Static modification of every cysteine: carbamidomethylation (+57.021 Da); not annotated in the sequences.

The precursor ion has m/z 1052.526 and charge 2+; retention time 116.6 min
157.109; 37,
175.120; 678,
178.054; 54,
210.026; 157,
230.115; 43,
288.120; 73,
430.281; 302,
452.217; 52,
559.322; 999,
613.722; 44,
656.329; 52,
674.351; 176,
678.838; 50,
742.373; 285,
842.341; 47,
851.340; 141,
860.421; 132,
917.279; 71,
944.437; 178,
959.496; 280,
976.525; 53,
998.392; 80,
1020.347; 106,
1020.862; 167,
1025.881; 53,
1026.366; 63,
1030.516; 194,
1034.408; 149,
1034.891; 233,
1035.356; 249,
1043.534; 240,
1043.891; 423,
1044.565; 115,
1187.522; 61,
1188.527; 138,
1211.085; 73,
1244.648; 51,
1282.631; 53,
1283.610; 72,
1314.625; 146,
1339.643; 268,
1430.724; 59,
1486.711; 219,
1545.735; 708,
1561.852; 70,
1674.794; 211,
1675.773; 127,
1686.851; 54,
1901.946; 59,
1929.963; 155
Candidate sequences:
1) GETLSIFGPWRGEDEALAR: very likely, 90%
Formula: C93H142N26O30; Backbone bonds with an ion: 8 of 18; Observed mass: 2103.037 Da
Fragment ions:
- 157.11: y1-H2O
- 175.12: y1
- 288.12: b3
- 430.28: y4
- 559.32: y5
- 656.33: y6-H2O
- 674.35: y6
- 678.84: y12²⁺
- 860.42: y8
- 959.50: y17²⁺
- 1043.53: p-H2O²⁺
- 1244.65: b11
- 1282.63: y11-NH3
- 1339.64: y12-NH3
- 1430.72: b13
- 1486.71: y13-NH3
- 1545.74: b14
- 1674.79: b15
- 1686.85: y15-NH3
- 1901.95: a18
- 1929.96: b18

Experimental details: Enzyme: trypsin. Tandem mass spectra were obtained on Q Exactive.